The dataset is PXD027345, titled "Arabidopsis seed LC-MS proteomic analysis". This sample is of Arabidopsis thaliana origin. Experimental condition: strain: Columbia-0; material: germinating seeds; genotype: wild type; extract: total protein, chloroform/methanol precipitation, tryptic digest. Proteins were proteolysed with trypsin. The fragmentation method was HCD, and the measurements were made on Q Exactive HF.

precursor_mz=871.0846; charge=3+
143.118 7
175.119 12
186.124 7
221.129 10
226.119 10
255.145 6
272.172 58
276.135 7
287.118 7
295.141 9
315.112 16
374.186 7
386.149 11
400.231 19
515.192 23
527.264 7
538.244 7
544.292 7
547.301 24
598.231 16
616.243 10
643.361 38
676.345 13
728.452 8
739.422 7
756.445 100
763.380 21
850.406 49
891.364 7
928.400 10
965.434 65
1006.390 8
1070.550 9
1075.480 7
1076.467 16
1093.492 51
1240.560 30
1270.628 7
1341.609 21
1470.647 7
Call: [Carbamidomethyl]-GLMGKVIPGC[Carbamidomethyl]AETFQDSSEFQPR
Confidence in the match: low
Other candidates: GLMGK[Carbamidomethyl]VIPGC[Carbamidomethyl]AETFQDSSEFQPR, very low
The site of the modification is ambiguous.
Observed mass: 2610.232 Da
Annotation (best match):
175.119	y1
272.172	y2
400.231	y3
547.301	y4
676.345	y5
763.380	y6
850.406	y7
965.434	y8
1093.492	y9
1240.560	y10
1341.609	y11
1470.647	y12
928.400	y16++
544.292	b5
643.361	b6
756.445	b7
1070.550	b10
1270.628	b12
255.145	y2-NH3
1075.480	y9-H2O
1076.467	y9-NH3
538.244	y9-H2O++
527.264	b5-NH3
739.422	b7-NH3
728.452	a7
186.124	internal GK
226.119	internal QP
276.135	internal FQ
315.112	internal PGC[Carbamidomethyl]
386.149	internal PGC[Carbamidomethyl]A
515.192	internal PGC[Carbamidomethyl]AE
616.243	internal PGC[Carbamidomethyl]AET